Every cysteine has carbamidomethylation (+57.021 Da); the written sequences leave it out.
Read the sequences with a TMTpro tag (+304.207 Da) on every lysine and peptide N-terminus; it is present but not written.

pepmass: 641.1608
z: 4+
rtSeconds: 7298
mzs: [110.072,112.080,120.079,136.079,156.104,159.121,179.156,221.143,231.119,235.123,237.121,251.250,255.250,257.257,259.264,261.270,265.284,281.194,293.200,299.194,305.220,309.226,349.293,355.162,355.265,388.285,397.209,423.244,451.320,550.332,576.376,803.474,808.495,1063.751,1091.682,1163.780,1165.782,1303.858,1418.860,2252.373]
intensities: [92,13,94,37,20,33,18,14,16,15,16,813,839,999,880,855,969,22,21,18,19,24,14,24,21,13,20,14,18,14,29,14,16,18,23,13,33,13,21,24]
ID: KPEQIVDFLKK (probable, 90%)
Modified residues: only the fixed ones
Formula: C95[13C]28H205N19[15N]8O29
Mass error: +1.6 ppm
Share of listed intensity explained: 3%
Backbone bonds with an ion: 3 of 10
Source protein: Serine/threonine-protein phosphatase 6 regulatory subunit 3 isoform X1 (Ppp6r3, A0A9J7JKW5)
Residues: 135-145
Taxon: Cricetulus griseus
Precursor neutral mass: 2560.614 Da
Order not fixed by the main ion series: K1-Q4, I5-D7, F8-K10
What each peak is: 120.079 imm. F | 451.320 y1 | 1091.682 b4 | 1418.860 b7

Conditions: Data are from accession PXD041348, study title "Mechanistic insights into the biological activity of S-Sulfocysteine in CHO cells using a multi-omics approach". Organism(s): Cricetulus griseus. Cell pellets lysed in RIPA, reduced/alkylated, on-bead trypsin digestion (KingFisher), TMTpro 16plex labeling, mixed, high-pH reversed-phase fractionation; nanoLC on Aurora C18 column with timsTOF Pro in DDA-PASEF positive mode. Conditions of this sample: run type: fraction series; strain: CHO-K1 GS; material: cells; extract: tryptic peptides, high pH reversed-phase fraction; fraction: fraction 4. Digest: trypsin. Note that the instrument was timsTOF Pro.